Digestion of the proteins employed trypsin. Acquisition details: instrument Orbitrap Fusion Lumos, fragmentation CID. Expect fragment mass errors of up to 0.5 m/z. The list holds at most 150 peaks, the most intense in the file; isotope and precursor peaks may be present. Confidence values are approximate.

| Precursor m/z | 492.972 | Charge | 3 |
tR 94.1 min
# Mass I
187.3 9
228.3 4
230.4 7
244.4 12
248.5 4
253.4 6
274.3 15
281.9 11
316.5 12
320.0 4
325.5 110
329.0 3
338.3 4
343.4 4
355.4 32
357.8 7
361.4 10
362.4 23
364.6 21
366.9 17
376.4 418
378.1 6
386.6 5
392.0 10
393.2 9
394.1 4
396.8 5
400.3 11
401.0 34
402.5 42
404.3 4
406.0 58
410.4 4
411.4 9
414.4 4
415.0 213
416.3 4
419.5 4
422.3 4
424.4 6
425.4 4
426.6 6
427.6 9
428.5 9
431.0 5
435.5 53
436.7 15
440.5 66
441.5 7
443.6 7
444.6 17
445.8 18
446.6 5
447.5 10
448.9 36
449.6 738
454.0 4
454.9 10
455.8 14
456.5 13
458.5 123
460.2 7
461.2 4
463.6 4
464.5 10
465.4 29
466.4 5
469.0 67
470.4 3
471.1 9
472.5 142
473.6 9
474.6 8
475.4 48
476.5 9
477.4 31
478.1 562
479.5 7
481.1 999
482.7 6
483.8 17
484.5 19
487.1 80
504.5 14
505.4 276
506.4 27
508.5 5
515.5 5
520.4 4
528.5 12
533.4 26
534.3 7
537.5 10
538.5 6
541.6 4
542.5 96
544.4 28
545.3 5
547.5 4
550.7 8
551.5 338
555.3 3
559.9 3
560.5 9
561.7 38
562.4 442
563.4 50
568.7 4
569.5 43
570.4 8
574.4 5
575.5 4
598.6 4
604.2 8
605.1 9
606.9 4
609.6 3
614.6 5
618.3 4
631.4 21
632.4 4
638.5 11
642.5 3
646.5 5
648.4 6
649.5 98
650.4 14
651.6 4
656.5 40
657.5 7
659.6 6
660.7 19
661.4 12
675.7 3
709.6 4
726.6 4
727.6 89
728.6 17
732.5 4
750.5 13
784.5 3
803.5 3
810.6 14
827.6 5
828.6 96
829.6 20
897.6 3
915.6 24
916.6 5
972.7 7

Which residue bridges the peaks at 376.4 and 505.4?
The peaks are 129.0 apart, matching glutamate (E) with residue mass 129.0.

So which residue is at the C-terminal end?
It is lysine (K).

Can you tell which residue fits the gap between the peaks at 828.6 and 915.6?
The match is serine (S): gap 87.0, residue mass 87.0.

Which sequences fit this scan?
(+229.16)-LLLSATSGEK(+229.16)
Probability correct: 99%

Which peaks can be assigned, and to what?
y4(2+) at 325.5; b5-18(2+) at 355.4; y1 at 376.4; y6-18(2+) at 402.5; b6-18(2+) at 406.0; b6(2+) at 415.0; b7-18(2+) at 449.6; b7(2+) at 458.5; b8-18(2+) at 478.1; y2 at 505.4; y2+i at 506.4; b9-18(2+) at 542.5; y3-18 at 544.4; y3-18+i at 545.3; b9(2+) or b3-18 at 551.5; y3 at 562.4; y3+i at 563.4; b3 at 569.5; b3+i at 570.4; y4-18 at 631.4; y4-18+i at 632.4; y4 at 649.5; y4+i at 650.4; b4 at 656.5; b4+i at 657.5; b5 at 727.6; b5+i at 728.6; b6 at 828.6; b6+i at 829.6; b7 at 915.6; b7+i at 916.6

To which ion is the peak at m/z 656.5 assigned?
m/z 656.5 = b4; the first 4 residues (LLLS), charge 1+.

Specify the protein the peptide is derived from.
RNA-binding protein 28 (RBM28, Q9NW13), residues 506 to 515.